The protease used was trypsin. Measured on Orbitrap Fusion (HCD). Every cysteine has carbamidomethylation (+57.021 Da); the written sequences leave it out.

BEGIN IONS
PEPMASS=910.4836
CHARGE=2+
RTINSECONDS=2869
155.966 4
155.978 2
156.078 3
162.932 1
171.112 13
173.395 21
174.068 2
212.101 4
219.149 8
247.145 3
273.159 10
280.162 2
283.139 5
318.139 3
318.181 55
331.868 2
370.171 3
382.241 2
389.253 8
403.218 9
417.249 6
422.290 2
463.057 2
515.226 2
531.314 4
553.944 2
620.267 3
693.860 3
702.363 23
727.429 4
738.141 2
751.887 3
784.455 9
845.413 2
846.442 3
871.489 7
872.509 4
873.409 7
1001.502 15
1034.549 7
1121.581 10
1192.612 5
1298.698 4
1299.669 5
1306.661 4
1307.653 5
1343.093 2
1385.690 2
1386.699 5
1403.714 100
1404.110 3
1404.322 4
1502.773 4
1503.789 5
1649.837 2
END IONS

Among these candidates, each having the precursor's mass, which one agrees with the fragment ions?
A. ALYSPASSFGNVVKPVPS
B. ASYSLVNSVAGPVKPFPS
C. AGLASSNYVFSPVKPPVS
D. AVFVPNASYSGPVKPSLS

Select D (AVFVPNASYSGPVKPSLS). Ion types: b and y; matched: 0 for A, 1 for B, 1 for C and 17 for D.

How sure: confident
Peak identities:
- y4, 403.218
- y5, 531.314
- y7, 727.429
- y8, 784.455
- y9, 871.489
- y10, 1034.549
- y11, 1121.581
- y12, 1192.612
- y13, 1306.661
- y14, 1403.714
- y14++, 702.363
- y15, 1502.773
- y15++, 751.887
- y16, 1649.837
- b2, 171.112
- b3, 318.181
- b4, 417.249
- y14-H2O, 1385.690
- y14-NH3, 1386.699
- a4, 389.253
- int PN, 212.101
- int VF-CO, 219.149
- int VF, 247.145
- int PNA, 283.139
- int PNAS, 370.171
- int GPVK, 382.241
- int PNASYS, 620.267
- y13 isotope, 1307.653
- y15 isotope, 1503.789